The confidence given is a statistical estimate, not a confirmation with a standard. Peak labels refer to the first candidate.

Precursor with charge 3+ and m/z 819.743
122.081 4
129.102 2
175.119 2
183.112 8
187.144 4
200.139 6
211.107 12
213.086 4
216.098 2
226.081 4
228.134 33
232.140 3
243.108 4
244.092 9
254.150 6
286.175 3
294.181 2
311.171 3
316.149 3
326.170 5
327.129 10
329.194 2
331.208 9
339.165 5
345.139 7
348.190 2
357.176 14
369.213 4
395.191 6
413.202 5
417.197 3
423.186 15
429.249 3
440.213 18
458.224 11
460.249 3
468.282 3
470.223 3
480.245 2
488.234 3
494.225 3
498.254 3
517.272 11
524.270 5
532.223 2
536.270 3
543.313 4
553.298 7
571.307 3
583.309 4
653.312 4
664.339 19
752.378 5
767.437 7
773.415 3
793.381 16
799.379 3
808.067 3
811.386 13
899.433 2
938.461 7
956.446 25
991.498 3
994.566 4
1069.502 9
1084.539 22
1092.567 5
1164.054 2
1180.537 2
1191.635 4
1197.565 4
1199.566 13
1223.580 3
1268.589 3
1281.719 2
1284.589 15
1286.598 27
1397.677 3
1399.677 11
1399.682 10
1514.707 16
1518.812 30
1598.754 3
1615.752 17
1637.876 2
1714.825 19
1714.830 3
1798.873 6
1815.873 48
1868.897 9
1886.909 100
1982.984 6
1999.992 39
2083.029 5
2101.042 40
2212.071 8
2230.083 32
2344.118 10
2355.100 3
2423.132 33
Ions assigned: 175.119 [y1]; 200.139 [a2]; 211.107 [b2-NH3]; 216.098 [internal NE-CO]; 226.081 [internal NE-H2O]; 228.134 [b2]; 232.140 [y2]; 244.092 [internal NE]; 286.175 [internal TIA]; 316.149 [internal VTD]; 327.129 [internal NET-H2O]; 331.208 [y3]; 339.165 [b3-H2O]; 345.139 [internal NET]; 357.176 [b3]; 417.197 [internal TVTD]; 440.213 [b4-H2O]; 458.224 [b4]; 460.249 [y4]; 494.225 [internal SDKY]; 517.272 [y5]; 543.313 [a5]; 553.298 [b5-H2O]; 571.307 [b5]; 664.339 [y6]; 793.381 [y7]; 799.379 [y14-H2O^2+]; 899.433 [y16-H2O^2+]; 956.446 [y8]; 991.498 [y18-H2O^2+]; 1084.539 [y9]; 1164.054 [y21-NH3^2+]; 1199.566 [y10]; 1268.589 [y11-H2O]; 1286.598 [y11]; 1399.682 [y12]; 1514.707 [y13]; 1615.752 [y14]; 1714.830 [y15]; 1815.873 [y16]; 1868.897 [y17-H2O]; 1886.909 [y17]; 1999.992 [y18]; 2083.029 [y19-H2O]; 2101.042 [y19]; 2212.071 [y20-H2O]; 2230.083 [y20]; 2344.118 [y21]
Likeliest peptide: LNETIATVTDLSDKYEFGEVGR
Estimated confidence: almost certain
Alternatives: n/a
Modifications: none | Formula: C107H169N27O39 | Monoisotopic mass: 2456.2071 Da | Explained intensity: 68% | From protein: Valine--tRNA ligase (valS, Q931Q1) | Protein positions: 611-632 | Species: Staphylococcus aureus | Observed mass: 2456.207 Da | Stretches of unproven order: none

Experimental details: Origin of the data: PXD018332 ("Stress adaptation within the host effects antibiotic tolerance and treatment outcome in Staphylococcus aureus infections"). The analysed material came from Staphylococcus aureus. Proteins were cut into peptides with trypsin. Instrument for these spectra: Q Exactive.